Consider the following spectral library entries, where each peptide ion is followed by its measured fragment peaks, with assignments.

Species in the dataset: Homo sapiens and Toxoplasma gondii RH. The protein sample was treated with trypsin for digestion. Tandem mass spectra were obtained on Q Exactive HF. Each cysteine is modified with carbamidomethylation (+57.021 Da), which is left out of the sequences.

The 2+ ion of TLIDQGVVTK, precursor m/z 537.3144
110.072 3
120.081 5
129.103 5 y1-H2O
136.076 3
144.081 8
147.113 3 y1
155.082 5
173.093 4
175.119 12
187.144 18 a2
215.139 6 b2
226.119 5
248.161 3 y2
255.146 5
272.173 6
296.089 4
301.116 3
321.157 8
331.210 5
347.230 8 y3
385.257 9
400.183 6
467.253 4
470.737 3
485.274 5
487.299 6
514.300 10
520.261 4
543.284 7
546.288 4
556.320 5
563.298 7
572.324 3
574.327 3
598.326 6
615.344 31
616.336 19
630.333 19
631.383 6 y6
634.334 15
643.357 6
658.341 3
661.363 17
666.359 4
684.366 5
693.861 4
702.379 93
729.393 7
746.403 49 y7
774.453 8
793.388 29
813.408 18
831.423 76
855.424 16
859.489 48 y8
871.412 6
873.441 23
902.457 100
906.470 12
911.424 5
928.450 80
934.494 7
977.513 10
1005.497 10
How sure: 99%

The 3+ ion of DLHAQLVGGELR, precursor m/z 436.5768
110.072 2 immonium H
120.081 3
129.103 5
136.076 1
147.113 2
158.093 1 y1-NH3
159.077 1
173.129 11
175.119 7 y1
183.114 1
201.124 4 a2
229.119 3 b2
242.187 1
244.094 2 int(GGE)
263.177 1
271.176 3 y2-NH3
275.208 3
277.118 1
288.204 15 y2
317.172 1
325.686 1
337.161 3 int(HAQ)
346.125 1
348.169 2 b3-H2O
366.178 11 b3
387.204 1
388.292 2
402.245 9
405.219 1
425.262 2
433.212 3
450.244 2 int(LHAQ)
454.243 9
459.327 2
474.270 4 y4
482.310 6
496.257 3
513.280 10 y5-H2O
519.276 2
531.290 100 y5
537.281 3 a5
552.300 2
565.275 54 b5
585.216 2
588.371 6
609.387 3
611.423 7
624.310 4
630.360 18 y6
641.333 7
646.352 3
649.343 13
659.351 11
678.355 23 b6
717.413 13
723.438 3
743.441 9 y7
758.381 3
769.411 4
790.387 5
804.449 24
875.483 23
919.436 7
990.513 26
How sure: 99%